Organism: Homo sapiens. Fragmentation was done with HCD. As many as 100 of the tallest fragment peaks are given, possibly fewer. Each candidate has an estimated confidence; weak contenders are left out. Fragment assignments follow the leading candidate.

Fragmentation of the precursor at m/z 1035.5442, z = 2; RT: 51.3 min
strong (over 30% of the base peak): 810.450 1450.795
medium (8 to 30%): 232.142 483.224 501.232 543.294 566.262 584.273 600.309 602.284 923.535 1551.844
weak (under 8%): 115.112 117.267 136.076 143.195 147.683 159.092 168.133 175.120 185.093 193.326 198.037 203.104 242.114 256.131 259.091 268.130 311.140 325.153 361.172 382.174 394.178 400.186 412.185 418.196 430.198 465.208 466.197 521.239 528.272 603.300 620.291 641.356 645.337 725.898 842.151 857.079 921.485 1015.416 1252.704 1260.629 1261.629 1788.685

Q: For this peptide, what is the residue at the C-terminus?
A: Arginine, i.e. R.

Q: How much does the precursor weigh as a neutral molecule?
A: 2069.074 Da, i.e. (m/z − 1.00728) × 2.

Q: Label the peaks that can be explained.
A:
175.120  y1
185.093  b2-H2O
203.104  b2
232.142  y2
256.131  b3-H2O
361.172  b4
430.198  b5-H2O
501.232  b6-H2O
528.272  int PTSEL
543.294  y5
600.309  y6
602.284  b7-H2O
620.291  b7
641.356  int PTSELL
725.898  y14^2
810.450  y8
923.535  y9
1252.704  y12
1260.629  b13
1261.629  b13 M+1
1450.795  y14
1551.844  y15

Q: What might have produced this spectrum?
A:
1. TTASSATPTSELLPLGPVDGR - 0.99